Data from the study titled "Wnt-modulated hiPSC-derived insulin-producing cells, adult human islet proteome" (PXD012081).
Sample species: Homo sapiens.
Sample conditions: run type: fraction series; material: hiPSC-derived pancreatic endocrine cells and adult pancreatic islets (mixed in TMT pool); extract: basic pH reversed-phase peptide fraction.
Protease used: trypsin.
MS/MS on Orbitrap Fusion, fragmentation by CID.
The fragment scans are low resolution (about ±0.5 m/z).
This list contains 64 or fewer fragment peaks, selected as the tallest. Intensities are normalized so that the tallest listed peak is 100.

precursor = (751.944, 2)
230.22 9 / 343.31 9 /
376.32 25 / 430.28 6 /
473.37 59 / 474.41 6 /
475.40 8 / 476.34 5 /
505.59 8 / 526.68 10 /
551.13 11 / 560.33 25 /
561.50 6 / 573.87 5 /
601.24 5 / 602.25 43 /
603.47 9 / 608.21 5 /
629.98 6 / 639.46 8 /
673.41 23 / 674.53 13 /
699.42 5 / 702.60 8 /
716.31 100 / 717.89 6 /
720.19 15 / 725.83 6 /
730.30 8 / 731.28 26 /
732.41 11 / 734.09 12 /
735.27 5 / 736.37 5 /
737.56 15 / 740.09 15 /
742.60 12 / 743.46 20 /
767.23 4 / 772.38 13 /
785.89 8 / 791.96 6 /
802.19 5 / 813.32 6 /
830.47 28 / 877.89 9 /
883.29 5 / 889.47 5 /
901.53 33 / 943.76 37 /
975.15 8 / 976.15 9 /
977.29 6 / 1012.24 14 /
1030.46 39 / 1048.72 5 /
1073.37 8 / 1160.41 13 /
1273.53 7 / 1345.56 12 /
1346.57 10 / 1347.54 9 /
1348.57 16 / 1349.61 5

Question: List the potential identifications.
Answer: (+229.16)-LSGDEVLSPK(+229.16), very high

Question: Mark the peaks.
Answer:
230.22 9 [?] / 343.31 9 [b_1] /
376.32 25 [y_1] / 430.28 6 [b_2] /
473.37 59 [y_2] / 474.41 6 [y_2+i] /
475.40 8 [?] / 476.34 5 [?] /
505.59 8 [?] / 526.68 10 [?] /
551.13 11 [?] / 560.33 25 [y_3] /
561.50 6 [y_3+i] / 573.87 5 [?] /
601.24 5 [?] / 602.25 43 [b_4] /
603.47 9 [?] / 608.21 5 [?] /
629.98 6 [?] / 639.46 8 [?] /
673.41 23 [y_4] / 674.53 13 [y_4+i] /
699.42 5 [?] / 702.60 8 [?] /
716.31 100 [?] / 717.89 6 [?] /
720.19 15 [?] / 725.83 6 [?] /
730.30 8 [?] / 731.28 26 [b_5] /
732.41 11 [b_5+i] / 734.09 12 [?] /
735.27 5 [?] / 736.37 5 [?] /
737.56 15 [?] / 740.09 15 [?] /
742.60 12 [?] / 743.46 20 [?] /
767.23 4 [?] / 772.38 13 [y_5] /
785.89 8 [?] / 791.96 6 [?] /
802.19 5 [?] / 813.32 6 [?] /
830.47 28 [b_6] / 877.89 9 [?] /
883.29 5 [?] / 889.47 5 [?] /
901.53 33 [y_6] / 943.76 37 [b_7] /
975.15 8 [?] / 976.15 9 [?] /
977.29 6 [?] / 1012.24 14 [?] /
1030.46 39 [b_8] / 1048.72 5 [?] /
1073.37 8 [?] / 1160.41 13 [y_9] /
1273.53 7 [?] / 1345.56 12 [?] /
1346.57 10 [?] / 1347.54 9 [?] /
1348.57 16 [?] / 1349.61 5 [?]